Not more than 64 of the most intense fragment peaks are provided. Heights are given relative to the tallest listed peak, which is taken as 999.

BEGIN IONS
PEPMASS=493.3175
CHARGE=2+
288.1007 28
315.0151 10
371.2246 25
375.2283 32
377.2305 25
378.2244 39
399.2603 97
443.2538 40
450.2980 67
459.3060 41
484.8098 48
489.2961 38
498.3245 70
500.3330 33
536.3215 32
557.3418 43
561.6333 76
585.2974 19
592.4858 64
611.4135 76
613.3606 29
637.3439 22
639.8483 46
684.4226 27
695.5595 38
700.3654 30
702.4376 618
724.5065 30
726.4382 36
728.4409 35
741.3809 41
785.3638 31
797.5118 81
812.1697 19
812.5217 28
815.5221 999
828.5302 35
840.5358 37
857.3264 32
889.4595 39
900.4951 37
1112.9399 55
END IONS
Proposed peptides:
- VAIK(hib)ILDK [tentative]
- VAIK(hib)IIDK [tentative]
I/L variants: identical fragment masses.
Peak labels (top candidate): {"375.23": "y3", "702.44": "y5", "815.52": "y6", "498.32": "b4", "611.41": "b5", "724.51": "b6", "684.42": "y5-18", "797.51": "y6-18", "399.26": "y6-18^2", "484.81": "prec-17^2"}

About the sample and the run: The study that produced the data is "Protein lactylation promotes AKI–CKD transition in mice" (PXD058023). The specimen is from Mus musculus. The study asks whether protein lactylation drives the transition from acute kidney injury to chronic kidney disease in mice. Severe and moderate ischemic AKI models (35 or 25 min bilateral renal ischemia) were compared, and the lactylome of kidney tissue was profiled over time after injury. Conditions of this sample: material: kidney. Proteins were digested with trypsin. Tandem mass spectra were obtained on timsTOF Pro. Fragment peaks have been charge-reduced to 1+ wherever their charge could be determined.